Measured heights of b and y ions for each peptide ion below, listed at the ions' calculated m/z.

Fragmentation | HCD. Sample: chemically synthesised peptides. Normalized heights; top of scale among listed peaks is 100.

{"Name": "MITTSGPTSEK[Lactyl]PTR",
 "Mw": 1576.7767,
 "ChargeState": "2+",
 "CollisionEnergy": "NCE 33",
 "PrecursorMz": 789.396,
 "moz": [175.119, 245.132, 276.167, 346.180, 373.219, 494.259, 522.770, 566.286, 573.336, 702.378, 789.410, 890.458, 987.511, 1044.532, 1131.564, 1232.612, 1333.659],
 "intensity": [9.75, 18.69, 1.23, 9.26, 17.99, 9.17, 4.99, 1.83, 12.65, 6.78, 100.00, 6.62, 38.75, 54.54, 49.19, 25.81, 36.23],
 "ann": ["y_1", "b_2", "y_2", "b_3", "y_3", "y_8 2+", "y_9 2+", "y_10 2+", "y_4", "y_5", "y_6", "y_7", "y_8", "y_9", "y_10", "y_11", "y_12"]}

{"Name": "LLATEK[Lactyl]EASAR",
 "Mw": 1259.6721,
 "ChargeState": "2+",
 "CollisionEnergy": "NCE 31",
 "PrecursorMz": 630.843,
 "moz": [175.119, 227.175, 246.156, 298.213, 333.188, 367.196, 399.260, 404.225, 431.717, 482.241, 517.759, 533.268, 574.301, 728.419, 733.384, 862.427, 963.474, 1034.511, 1086.568, 1147.595],
 "intensity": [37.67, 99.02, 4.42, 19.74, 10.25, 1.77, 3.40, 31.05, 3.11, 22.88, 5.45, 37.45, 5.22, 1.14, 37.48, 34.67, 55.91, 100.00, 0.57, 8.04],
 "ann": ["y_1", "b_2", "y_2", "b_3", "y_3", "y_6 2+", "b_4", "y_4", "y_7 2+", "y_8 2+", "y_9 2+", "y_5", "y_10 2+", "b_6", "y_6", "y_7", "y_8", "y_9", "b_10", "y_10"]}

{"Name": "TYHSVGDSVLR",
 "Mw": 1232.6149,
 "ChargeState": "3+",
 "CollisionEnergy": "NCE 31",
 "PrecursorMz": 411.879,
 "moz": [175.119, 194.139, 237.655, 265.118, 288.203, 294.642, 380.667, 387.271, 402.177, 424.183, 474.303, 485.259, 489.209, 566.791, 588.278, 589.330, 645.299, 646.352, 745.420, 760.326, 832.452, 847.358],
 "intensity": [76.03, 10.03, 1.03, 3.08, 100.00, 3.58, 4.67, 48.46, 14.01, 4.42, 54.59, 5.54, 12.21, 5.49, 4.95, 23.24, 7.88, 25.24, 2.04, 8.49, 8.74, 4.51],
 "ann": ["y_1", "y_3 2+", "y_4 2+", "b_2", "y_2", "b_5 2+", "b_7 2+", "y_3", "b_3", "b_8 2+", "y_4", "y_9 2+", "b_4", "y_10 2+", "b_5", "y_5", "b_6", "y_6", "y_7", "b_7", "y_8", "b_8"]}

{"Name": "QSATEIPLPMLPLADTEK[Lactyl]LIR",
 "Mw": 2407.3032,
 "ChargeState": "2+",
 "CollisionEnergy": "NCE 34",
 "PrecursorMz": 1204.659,
 "moz": [175.119, 216.098, 287.135, 288.203, 388.183, 401.287, 517.225, 601.403, 614.351, 630.309, 670.893, 727.362, 730.446, 784.939, 831.493, 840.446, 946.520, 1017.557, 1117.603, 1130.642, 1227.694, 1340.778, 1471.819, 1568.872, 1681.956, 1779.008, 1892.093],
 "intensity": [5.65, 7.67, 6.65, 1.50, 5.02, 1.60, 15.67, 7.15, 1.68, 4.44, 0.98, 2.77, 1.50, 1.82, 26.83, 1.18, 5.14, 4.50, 6.10, 2.14, 45.68, 9.08, 2.60, 52.49, 4.40, 100.00, 3.84],
 "ann": ["y_1", "b_2", "b_3", "y_2", "b_4", "y_3", "b_5", "y_4", "y_10 2+", "b_6", "y_11 2+", "b_7", "y_5", "y_13 2+", "y_6", "b_8", "y_7", "y_8", "b_20 2+", "y_9", "y_10", "y_11", "y_12", "y_13", "y_14", "y_15", "y_16"]}

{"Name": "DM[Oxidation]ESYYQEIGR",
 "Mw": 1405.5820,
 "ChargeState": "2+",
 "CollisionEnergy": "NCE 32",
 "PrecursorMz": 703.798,
 "moz": [175.119, 232.140, 263.070, 345.224, 383.198, 392.112, 474.267, 479.144, 508.246, 572.767, 602.326, 642.208, 765.389, 928.452, 1015.484, 1144.527],
 "intensity": [100.00, 60.45, 79.15, 15.55, 1.03, 22.44, 24.98, 31.76, 2.46, 2.71, 41.89, 2.05, 58.64, 52.15, 37.92, 61.43],
 "ann": ["y_1", "y_2", "b_2", "y_3", "y_6 2+", "b_3", "y_4", "b_4", "y_8 2+", "y_9 2+", "y_5", "b_5", "y_6", "y_7", "y_8", "y_9"]}

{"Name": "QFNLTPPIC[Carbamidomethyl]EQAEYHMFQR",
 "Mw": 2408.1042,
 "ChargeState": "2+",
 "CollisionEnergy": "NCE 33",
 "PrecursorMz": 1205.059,
 "moz": [175.119, 276.134, 303.178, 390.177, 450.246, 503.261, 581.286, 718.345, 854.882, 881.409, 903.409, 1010.451, 1081.488, 1209.547, 1498.620, 1708.757, 1805.810, 1906.857],
 "intensity": [17.81, 22.33, 6.56, 26.73, 10.80, 7.37, 16.91, 14.82, 19.14, 15.82, 100.00, 7.37, 14.29, 9.13, 14.94, 16.81, 62.35, 6.17],
 "ann": ["y_1", "b_2", "y_2", "b_3", "y_3", "b_4", "y_4", "y_5", "y_13 2+", "y_6", "y_14 2+", "y_7", "y_8", "y_9", "y_11", "y_13", "y_14", "y_15"]}

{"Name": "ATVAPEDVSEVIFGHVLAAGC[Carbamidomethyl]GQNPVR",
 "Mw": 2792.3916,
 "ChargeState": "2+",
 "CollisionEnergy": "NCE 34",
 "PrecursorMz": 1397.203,
 "moz": [173.092, 175.119, 272.160, 343.198, 371.240, 485.283, 569.293, 670.363, 783.388, 830.394, 870.420, 887.415, 958.452, 1029.489, 1055.547, 1142.573, 1226.108, 1241.642, 1261.626, 1378.701, 1435.722, 1582.791, 1695.875, 1794.943],
 "intensity": [15.67, 32.79, 19.95, 19.84, 23.90, 7.68, 7.29, 9.74, 8.39, 10.36, 7.34, 50.05, 54.54, 55.62, 7.80, 100.00, 21.89, 61.52, 10.77, 40.99, 83.15, 78.52, 52.59, 11.21],
 "ann": ["b_2", "y_1", "b_3", "b_4", "y_3", "y_4", "b_6", "y_6", "b_8", "y_7", "b_9", "y_8", "y_9", "y_10", "y_20 2+", "y_11", "y_23 2+", "y_12", "y_24 2+", "y_13", "y_14", "y_15", "y_16", "y_17"]}

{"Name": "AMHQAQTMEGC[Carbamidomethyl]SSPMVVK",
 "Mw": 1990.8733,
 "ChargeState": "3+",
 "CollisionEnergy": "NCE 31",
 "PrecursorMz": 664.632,
 "moz": [147.113, 173.128, 246.181, 270.123, 287.175, 330.691, 334.153, 340.144, 345.250, 384.677, 450.197, 454.222, 468.202, 482.733, 514.718, 539.240, 543.229, 573.343, 612.775, 660.375, 667.298, 747.407, 768.346, 899.386, 907.438, 964.459, 1028.429, 1085.450, 1093.502, 1224.542, 1245.481, 1419.545],
 "intensity": [75.20, 34.91, 48.19, 6.16, 16.30, 1.16, 12.24, 36.84, 17.81, 74.02, 4.52, 27.81, 33.57, 6.52, 10.96, 35.57, 7.51, 75.83, 2.93, 33.47, 52.78, 100.00, 79.10, 25.17, 33.59, 94.24, 13.26, 15.78, 58.54, 7.99, 0.60, 3.21],
 "ann": ["y_1", "y_3 2+", "y_2", "b_5 2+", "y_5 2+", "y_6 2+", "b_6 2+", "b_3", "y_3", "b_7 2+", "b_8 2+", "y_8 2+", "b_4", "y_9 2+", "b_9 2+", "b_5", "b_10 2+", "y_5", "y_11 2+", "y_6", "b_6", "y_7", "b_7", "b_8", "y_8", "y_9", "b_9", "b_10", "y_10", "y_11", "b_11", "b_13"]}

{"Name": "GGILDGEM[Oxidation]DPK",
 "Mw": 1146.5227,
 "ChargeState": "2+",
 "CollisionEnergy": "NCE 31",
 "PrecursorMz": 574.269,
 "moz": [147.113, 228.134, 244.166, 318.139, 341.218, 359.193, 404.163, 456.245, 460.705, 506.228, 517.247, 635.271, 642.309, 692.292, 807.319, 920.403, 1001.424, 1033.487],
 "intensity": [26.76, 100.00, 96.44, 5.51, 15.43, 7.63, 2.76, 3.01, 4.70, 9.22, 1.67, 6.01, 4.77, 66.06, 83.64, 39.28, 1.32, 0.31],
 "ann": ["y_1", "b_3", "y_2", "y_5 2+", "b_4", "y_3", "y_7 2+", "b_5", "y_8 2+", "y_4", "y_9 2+", "y_5", "b_7", "y_6", "y_7", "y_8", "b_10", "y_9"]}

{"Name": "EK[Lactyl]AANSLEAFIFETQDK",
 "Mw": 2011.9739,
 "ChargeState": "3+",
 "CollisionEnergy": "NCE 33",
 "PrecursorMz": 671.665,
 "moz": [147.113, 262.140, 330.166, 337.161, 390.198, 393.703, 401.203, 458.225, 472.240, 491.246, 493.743, 586.283, 620.289, 673.315, 767.357, 786.399, 880.441, 915.442, 986.479, 1027.510, 1098.547, 1227.589],
 "intensity": [23.40, 19.79, 8.31, 3.96, 14.51, 13.59, 2.21, 24.63, 8.87, 46.85, 4.39, 11.51, 28.10, 48.12, 100.00, 11.19, 47.00, 5.98, 13.09, 22.24, 16.78, 9.60],
 "ann": ["y_1", "y_2", "b_2", "b_6 2+", "y_3", "b_7 2+", "b_3", "b_8 2+", "b_4", "y_4", "b_9 2+", "b_5", "y_5", "b_6", "y_6", "b_7", "y_7", "b_8", "b_9", "y_8", "y_9", "y_10"]}

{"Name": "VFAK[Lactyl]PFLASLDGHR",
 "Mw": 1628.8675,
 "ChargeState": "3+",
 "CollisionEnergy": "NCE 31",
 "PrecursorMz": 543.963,
 "moz": [156.593, 175.119, 242.617, 247.144, 259.652, 299.159, 308.179, 312.178, 318.181, 342.675, 369.199, 378.193, 381.713, 434.735, 438.255, 484.226, 508.270, 517.289, 518.297, 556.796, 597.310, 615.350, 656.854, 684.342, 692.373, 728.385, 755.379, 762.419, 765.907, 868.464, 875.503, 946.540, 1015.532, 1033.572, 1112.585],
 "intensity": [1.85, 64.16, 2.15, 58.15, 0.72, 12.68, 7.68, 5.98, 15.60, 22.63, 100.00, 10.08, 2.48, 8.17, 9.07, 58.35, 13.96, 4.65, 34.08, 72.80, 32.01, 12.49, 15.49, 87.84, 2.84, 0.77, 89.06, 23.93, 0.33, 44.80, 6.93, 1.60, 17.04, 0.25, 83.64],
 "ann": ["y_2 2+", "y_1", "y_4 2+", "b_2", "b_4 2+", "y_5 2+", "b_5 2+", "y_2", "b_3", "y_6 2+", "y_3", "y_7 2+", "b_6 2+", "y_8 2+", "b_7 2+", "y_4", "y_9 2+", "b_9 2+", "b_4", "y_10 2+", "y_5", "b_5", "y_11 2+", "y_6", "y_12 2+", "b_13 2+", "y_7", "b_6", "y_13 2+", "y_8", "b_7", "b_8", "y_9", "b_9", "y_10"]}

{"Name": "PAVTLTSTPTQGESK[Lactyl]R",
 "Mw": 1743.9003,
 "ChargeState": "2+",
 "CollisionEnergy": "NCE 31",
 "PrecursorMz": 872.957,
 "moz": [169.097, 175.119, 268.166, 369.213, 375.235, 462.267, 482.297, 538.273, 583.345, 648.331, 670.377, 771.425, 776.390, 877.437, 974.490, 1075.538, 1097.584, 1162.570, 1263.618, 1370.680, 1376.702, 1477.749, 1576.818, 1647.855],
 "intensity": [100.00, 24.50, 59.47, 46.17, 4.01, 11.89, 18.55, 1.76, 10.69, 12.40, 6.36, 2.33, 4.95, 2.55, 95.61, 21.19, 1.09, 57.03, 81.20, 0.40, 35.67, 30.69, 2.82, 1.46],
 "ann": ["b_2", "y_1", "b_3", "b_4", "y_2", "y_3", "b_5", "y_9 2+", "b_6", "y_5", "b_7", "b_8", "y_6", "y_7", "y_8", "y_9", "b_11", "y_10", "y_11", "b_14", "y_12", "y_13", "y_14", "y_15"]}

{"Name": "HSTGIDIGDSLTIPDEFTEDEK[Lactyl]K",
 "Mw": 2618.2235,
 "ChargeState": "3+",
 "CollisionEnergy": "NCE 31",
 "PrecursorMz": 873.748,
 "moz": [147.113, 225.098, 306.143, 326.146, 347.229, 383.167, 448.709, 476.271, 496.251, 591.298, 599.291, 611.278, 655.293, 711.835, 720.341, 724.362, 781.384, 821.389, 862.417, 896.411, 968.457, 983.443, 1096.527, 1097.500, 1147.550, 1197.575, 1309.579, 1422.663, 1523.711],
 "intensity": [17.50, 6.68, 1.75, 2.81, 17.02, 1.30, 11.25, 5.32, 41.26, 17.11, 6.50, 38.11, 42.48, 10.54, 10.43, 28.17, 17.72, 14.81, 2.97, 28.12, 31.64, 19.63, 9.22, 31.01, 22.19, 15.47, 100.00, 2.99, 2.80],
 "ann": ["y_1", "b_2", "b_6 2+", "b_3", "y_2", "b_4", "b_9 2+", "y_3", "b_5", "y_4", "b_12 2+", "b_6", "y_10 2+", "y_11 2+", "y_5", "b_7", "b_8", "y_6", "y_14 2+", "b_9", "y_7", "b_10", "b_11", "y_8", "y_20 2+", "b_12", "y_10", "y_11", "y_12"]}